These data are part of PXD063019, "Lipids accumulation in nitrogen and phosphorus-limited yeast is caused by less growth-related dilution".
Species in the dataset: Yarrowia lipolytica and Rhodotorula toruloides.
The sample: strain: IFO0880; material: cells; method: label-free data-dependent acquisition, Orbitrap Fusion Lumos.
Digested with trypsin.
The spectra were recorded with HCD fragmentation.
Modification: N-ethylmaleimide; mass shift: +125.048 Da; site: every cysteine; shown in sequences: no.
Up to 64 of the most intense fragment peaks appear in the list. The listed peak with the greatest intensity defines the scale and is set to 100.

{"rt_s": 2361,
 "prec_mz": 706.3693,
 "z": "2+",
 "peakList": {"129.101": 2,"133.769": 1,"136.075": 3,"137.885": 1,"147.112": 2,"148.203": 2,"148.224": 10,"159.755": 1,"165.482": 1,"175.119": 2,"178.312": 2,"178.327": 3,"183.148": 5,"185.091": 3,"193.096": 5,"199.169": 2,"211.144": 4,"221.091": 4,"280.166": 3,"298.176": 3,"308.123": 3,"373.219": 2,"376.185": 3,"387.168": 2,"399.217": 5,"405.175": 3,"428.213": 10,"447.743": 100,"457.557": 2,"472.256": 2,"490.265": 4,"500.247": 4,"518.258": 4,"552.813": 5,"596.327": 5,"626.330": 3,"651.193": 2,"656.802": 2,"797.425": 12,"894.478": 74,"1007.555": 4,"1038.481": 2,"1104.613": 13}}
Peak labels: y1+ +R at 175.119 | y3+ +PT at 373.219 | y7+ at 797.425 | y7++ at 399.217 | y8+ +P at 894.478 | y8++ at 447.743 | y9+ +L at 1007.555 | y10+ +P at 1104.613 | y10++ at 552.813 | y11++ +S at 596.327 | b2+ +GY at 221.091 | b3+ +S at 308.123 | b4+ +P at 405.175 | b5+ +L at 518.258 | b4-H2O+ at 387.168 | b5-H2O+ at 500.247 | a2+ at 193.096 | a5+ at 490.265 | PL-CO internal at 183.148 | SP internal at 185.091 | PL internal at 211.144 | SPL-H2O internal at 280.166 | SPL internal at 298.176 | imm(Y) at 136.075
Peptide candidates:
1) GYSPLPPAQQPTR: 99%
Mods: none; Formula: C63H98N18O19; Monoisotopic mass: 1410.7256 Da; Precursor mass error: -1.1 ppm; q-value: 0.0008; Order taken from the database: G1-Y2, P7-Q10, P11-T12